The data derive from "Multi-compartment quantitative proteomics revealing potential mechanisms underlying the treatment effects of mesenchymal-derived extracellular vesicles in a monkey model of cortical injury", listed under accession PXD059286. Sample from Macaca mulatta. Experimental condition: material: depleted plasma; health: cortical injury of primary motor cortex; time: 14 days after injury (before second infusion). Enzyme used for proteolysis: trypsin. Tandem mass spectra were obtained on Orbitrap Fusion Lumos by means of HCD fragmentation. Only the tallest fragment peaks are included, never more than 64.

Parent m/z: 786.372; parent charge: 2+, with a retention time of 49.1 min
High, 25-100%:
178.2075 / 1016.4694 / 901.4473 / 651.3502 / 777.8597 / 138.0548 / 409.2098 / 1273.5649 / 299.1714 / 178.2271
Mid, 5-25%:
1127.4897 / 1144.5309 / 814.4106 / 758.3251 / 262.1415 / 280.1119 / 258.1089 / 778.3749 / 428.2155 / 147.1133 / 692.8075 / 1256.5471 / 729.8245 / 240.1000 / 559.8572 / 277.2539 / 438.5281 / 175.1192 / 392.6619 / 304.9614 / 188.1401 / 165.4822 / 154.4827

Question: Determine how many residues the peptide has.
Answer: It has 14 residues.

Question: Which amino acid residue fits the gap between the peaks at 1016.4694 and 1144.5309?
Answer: That is a gap of 128.0615, so it matches glutamine (Q) (residue mass 128.0586).

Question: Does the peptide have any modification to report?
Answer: The answer is no.

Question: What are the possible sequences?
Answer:
1. LGQEQDSYGGKFDK	almost certain, 99%

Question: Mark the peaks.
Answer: 147.1133 [y1], 240.1000 [internal-QE-H2O], 258.1089 [internal-QE], 262.1415 [y2], 299.1714 [b3], 409.2098 [y3], 428.2155 [b4], 651.3502 [y6], 692.8075 [y12-NH3(2+)], 729.8245 [y13(2+)], 758.3251 [b7], 777.8597 [p-NH3(2+)], 814.4106 [y7], 901.4473 [y8], 1016.4694 [y9], 1127.4897 [y10-NH3], 1144.5309 [y10], 1256.5471 [y11-NH3], 1273.5649 [y11]

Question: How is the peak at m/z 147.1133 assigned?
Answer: m/z: 147.1133 | Ion: y1 | Description: the last residue (K), charge 1+

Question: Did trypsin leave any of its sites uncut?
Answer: 1 left uncut: after K11.

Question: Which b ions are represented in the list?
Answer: b3, b4 and b7.